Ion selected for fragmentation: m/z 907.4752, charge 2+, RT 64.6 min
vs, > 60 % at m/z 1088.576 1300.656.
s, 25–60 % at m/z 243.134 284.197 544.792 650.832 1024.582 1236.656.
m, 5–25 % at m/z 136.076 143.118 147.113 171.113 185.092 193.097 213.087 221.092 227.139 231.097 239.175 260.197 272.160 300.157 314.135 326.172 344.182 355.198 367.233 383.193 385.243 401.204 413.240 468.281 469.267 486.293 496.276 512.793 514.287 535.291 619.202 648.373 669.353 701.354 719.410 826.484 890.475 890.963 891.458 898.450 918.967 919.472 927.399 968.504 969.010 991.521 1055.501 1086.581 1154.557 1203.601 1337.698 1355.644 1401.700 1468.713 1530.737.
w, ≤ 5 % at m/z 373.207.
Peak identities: 147.113 -> y1 +K, 260.197 -> y2 +L, 535.291 -> y4 +M(+15.99)Q, 648.373 -> y5 +L, 719.410 -> y6 +A, 890.475 -> y8 +GN, 991.521 -> y9 +T, 1088.576 -> y10 +P, 544.792 -> y10++, 1203.601 -> y11 +D, 1300.656 -> y12 +P, 650.832 -> y12++, 1401.700 -> y13 +T, 701.354 -> y13++, 1530.737 -> y14 +E, 171.113 -> b2 +GL, 284.197 -> b3 +L, 413.240 -> b4 +E, 514.287 -> b5 +T, 1024.582 -> y10-CH4SO, 512.793 -> y10-CH4SO++, 1236.656 -> y12-CH4SO, 1337.698 -> y13-CH4SO, 669.353 -> y13-CH4SO++, 496.276 -> b5-H2O, 143.118 -> a2, 385.243 -> a4, 486.293 -> a5, 185.092 -> int(PD-CO), 213.087 -> int(PD), 231.097 -> int(ET), 243.134 -> int(LE), 314.135 -> int(TPD), 326.172 -> int(LET-H2O), 344.182 -> int(LET)
Sequence: GLLETPDPTGNALM(+15.99)QLK, probability 0.99
Share of listed intensity explained: 72%
From protein: Hydroxyproline dehydrogenase (PRODH2, A6QQ74)
Precursor neutral mass: 1812.936 Da
Order not shown by the fragments: G1-L2, G10-N11, M14-Q15

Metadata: Taxon: Bos taurus. The proteins were cleaved with trypsin. The experiment used Q Exactive HF as its mass spectrometer.